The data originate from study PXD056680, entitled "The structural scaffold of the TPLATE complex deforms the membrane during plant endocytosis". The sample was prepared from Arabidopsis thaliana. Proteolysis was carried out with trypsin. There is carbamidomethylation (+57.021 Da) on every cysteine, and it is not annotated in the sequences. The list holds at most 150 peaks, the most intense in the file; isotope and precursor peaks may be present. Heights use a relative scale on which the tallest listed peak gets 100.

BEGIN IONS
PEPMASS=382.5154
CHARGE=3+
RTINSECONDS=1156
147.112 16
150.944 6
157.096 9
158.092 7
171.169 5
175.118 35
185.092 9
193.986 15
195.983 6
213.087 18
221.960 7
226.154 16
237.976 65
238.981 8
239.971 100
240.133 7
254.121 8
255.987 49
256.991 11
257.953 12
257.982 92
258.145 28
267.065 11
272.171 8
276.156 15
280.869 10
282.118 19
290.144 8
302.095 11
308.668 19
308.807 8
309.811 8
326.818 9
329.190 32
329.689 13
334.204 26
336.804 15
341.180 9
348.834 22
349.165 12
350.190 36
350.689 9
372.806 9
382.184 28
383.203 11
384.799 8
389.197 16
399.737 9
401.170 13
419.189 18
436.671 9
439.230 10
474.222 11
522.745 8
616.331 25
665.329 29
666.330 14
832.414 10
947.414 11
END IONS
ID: TPDSEPKDEK
Conf.: confident, 99%
Modifications: none; Molecular formula: C47H76N12O21; Calculated monoisotopic mass: 1144.5248 Da; Precursor error: -0.4 ppm; Cleavages seen: 7 of 9; Observed mass: 1144.524 Da
Fragment ions:
* 147.112 = y1
* 258.145 = y2-H2O
* 276.156 = y2
* 308.668 = y5^2
* 348.834 = y9^3
* 401.170 = b4
* 474.222 = y8^2
* 522.745 = y9^2
* 616.331 = y5
* 832.414 = y7
* 947.414 = y8